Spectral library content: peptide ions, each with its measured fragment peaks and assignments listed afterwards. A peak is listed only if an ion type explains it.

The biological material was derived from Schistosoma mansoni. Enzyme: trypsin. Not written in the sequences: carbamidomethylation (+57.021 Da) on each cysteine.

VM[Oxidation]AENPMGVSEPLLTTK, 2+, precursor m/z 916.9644
129.10 20 y1-H2O
147.11 10 y1
183.11 7 b2-CH4SO
247.11 47 b2
254.15 5 b3-CH4SO
315.13 6 internal AEN
318.15 16 b3
348.12 18 internal M[Oxidation]AE
349.21 22 y3
447.19 7 b4
561.23 8 b5
601.27 7 internal PMGVSE
672.43 60 y6
758.39 8 y14(2+)
801.48 7 y7
888.51 37 y8
987.57 7 y9
1044.59 38 y10
1272.69 100 y12
1386.72 10 y13
Confidence in the match: very high

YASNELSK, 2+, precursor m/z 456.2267
84.05 4 immonium E-H2O
84.08 17 immonium K-NH3
86.10 19 immonium L/I
87.06 2 immonium N
102.06 2 immonium E
129.10 14 y1-H2O
130.09 6 y1-NH3
136.08 100 immonium Y
147.11 8 y1
202.08 2 internal SN
207.11 37 a2
234.14 9 y2
235.11 10 b2
331.12 12 internal SNE
347.23 4 y3
402.16 2 internal ASNE
444.21 2 internal SNEL
476.27 2 y4
590.31 3 y5
677.35 27 y6
748.38 16 y7
Confidence in the match: very high

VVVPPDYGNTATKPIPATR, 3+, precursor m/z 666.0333
171.15 40 a2
175.12 56 y1
199.14 44 b2
310.14 11 internal PPD
444.26 47 y4
519.30 13 y10-H2O(2+)
654.39 100 y6
782.49 13 y7
883.54 14 y8
954.58 15 y9
1226.68 9 y12
1389.74 30 y13
1584.81 10 y15-NH3
1601.82 46 y15
1698.88 69 y16
Confidence in the match: very high

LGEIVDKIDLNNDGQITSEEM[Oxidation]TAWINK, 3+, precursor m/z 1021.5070
244.13 10 y2-NH3
261.16 79 y2
272.16 10 a3
300.16 97 b3
344.12 7 internal NND
374.24 53 y3
385.24 9 a4
399.22 23 internal GEIV
406.13 9 internal EEM[Oxidation]
413.24 16 b4
415.16 6 internal NDGQ
484.32 7 a5
512.31 11 b5
560.32 75 y4
631.36 8 y5
868.51 18 b8
983.54 42 b9
1008.48 22 y8
1096.62 15 b10
1160.55 45 y10-CH4SO
1224.55 19 y10
1261.61 21 y11-CH4SO
1262.60 31 y11-CH4SO 13C
1325.60 100 y11
1438.68 11 y12
Confidence in the match: very high

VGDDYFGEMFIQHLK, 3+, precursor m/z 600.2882
129.10 51 a2
130.09 10 y1-NH3
136.08 100 immonium Y
147.11 21 y1
157.10 14 b2
173.06 12 internal GD
187.07 7 internal GE
205.10 6 internal FG
223.16 7 internal HL-CO
251.15 14 internal HL
260.20 15 y2
272.12 4 b3
288.08 23 internal GDD
334.14 6 internal FGE
379.21 11 internal IQH
397.26 20 y3
507.30 6 y4-H2O
508.29 6 y4-NH3
525.31 16 y4
638.40 20 y5
785.47 36 y6
916.50 26 y7
1085.53 8 y9-NH3
1102.58 48 y9
1249.63 18 y10
Confidence in the match: very high